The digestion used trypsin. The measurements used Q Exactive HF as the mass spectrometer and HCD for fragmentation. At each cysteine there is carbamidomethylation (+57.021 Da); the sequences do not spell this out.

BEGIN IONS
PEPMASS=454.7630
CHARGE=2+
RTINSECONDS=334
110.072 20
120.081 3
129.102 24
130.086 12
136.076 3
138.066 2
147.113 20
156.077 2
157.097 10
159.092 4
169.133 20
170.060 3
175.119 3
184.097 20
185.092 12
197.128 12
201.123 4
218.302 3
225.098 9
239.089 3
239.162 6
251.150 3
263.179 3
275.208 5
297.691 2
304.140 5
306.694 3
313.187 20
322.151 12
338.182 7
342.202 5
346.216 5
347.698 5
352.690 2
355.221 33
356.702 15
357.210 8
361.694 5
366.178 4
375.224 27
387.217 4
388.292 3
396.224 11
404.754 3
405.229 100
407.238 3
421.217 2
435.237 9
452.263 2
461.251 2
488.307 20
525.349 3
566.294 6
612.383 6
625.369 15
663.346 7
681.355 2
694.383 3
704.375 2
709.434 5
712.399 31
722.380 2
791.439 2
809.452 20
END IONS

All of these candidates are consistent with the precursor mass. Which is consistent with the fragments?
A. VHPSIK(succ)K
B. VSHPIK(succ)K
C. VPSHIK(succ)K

The answer is C, VPSHIK(succ)K.

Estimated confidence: high, 90%
Annotation:
- imm. H, 110.072
- y1-H2O, 129.102
- y1-NH3, 130.086
- y1, 147.113
- int. PS-CO, 157.097
- a2, 169.133
- int. PS, 185.092
- b2, 197.128
- int. SH, 225.098
- int. HI, 251.150
- int. PSH-H2O, 304.140
- y4^2, 313.187
- int. PSH, 322.151
- int. SHI, 338.182
- int. IK(succ), 342.202
- y5-H2O^2, 347.698
- y5^2, 356.702
- y2-H2O, 357.210
- y2, 375.224
- y6-H2O^2, 396.224
- y6^2, 405.229
- b4, 421.217
- int. PSHI, 435.237
- y3, 488.307
- int. SHIK(succ), 566.294
- y4, 625.369
- int. PSHIK(succ), 663.346
- y5-H2O, 694.383
- y5, 712.399
- y6-H2O, 791.439
- y6, 809.452